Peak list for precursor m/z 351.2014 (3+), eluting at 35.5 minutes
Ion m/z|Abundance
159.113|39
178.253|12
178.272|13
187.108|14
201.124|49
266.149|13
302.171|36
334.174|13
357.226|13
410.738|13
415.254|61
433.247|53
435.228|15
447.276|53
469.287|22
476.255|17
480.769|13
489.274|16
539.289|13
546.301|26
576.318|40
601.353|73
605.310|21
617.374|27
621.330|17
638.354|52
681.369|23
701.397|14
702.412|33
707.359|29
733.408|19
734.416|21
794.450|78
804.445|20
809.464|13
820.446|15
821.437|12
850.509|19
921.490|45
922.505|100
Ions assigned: 617.37 is y5; 433.25 is y7(2+); 415.25 is z3; 601.35 is z5; 702.41 is z6; 187.11 is b2; 334.17 is b3; 435.23 is b4; 621.33 is b6; 539.29 is c5; 638.35 is c6; 794.45 is c7; 922.51 is c8; 701.40 is y6-NH3; 159.11 is a2
Top candidate: SVFTSVRQK
Conf.: 0.99
Formula: C46H78N14O14
Calculated mass: 1050.5822 Da
Mass error: +0.2 ppm
Intensity explained: 51%
Backbone bonds with an ion: 7 of 8
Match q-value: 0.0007
Protein match: SWI/SNF-related matrix-associated actin-dependent regulator of chromatin subfamily A member 4 (SMARCA4, P51532)
Position in protein: 1555-1563
Stretches of unproven order: S1-V2

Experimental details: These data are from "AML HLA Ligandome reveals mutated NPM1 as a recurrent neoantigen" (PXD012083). The sample was sourced from Homo sapiens. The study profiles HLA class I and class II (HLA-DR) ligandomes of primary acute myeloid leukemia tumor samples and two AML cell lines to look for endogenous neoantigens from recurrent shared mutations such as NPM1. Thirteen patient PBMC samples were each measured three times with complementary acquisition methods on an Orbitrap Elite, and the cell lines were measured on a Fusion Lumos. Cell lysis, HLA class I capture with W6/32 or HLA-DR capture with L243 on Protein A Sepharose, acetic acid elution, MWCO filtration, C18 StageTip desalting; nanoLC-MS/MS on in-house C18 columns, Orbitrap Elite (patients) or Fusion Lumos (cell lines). Experimental condition: clinical group: acute myeloid leukemia; extract: HLA-bound peptides (immunoprecipitation). Which protease was used? None; the peptides were measured undigested. Fragmentation used: EThcD.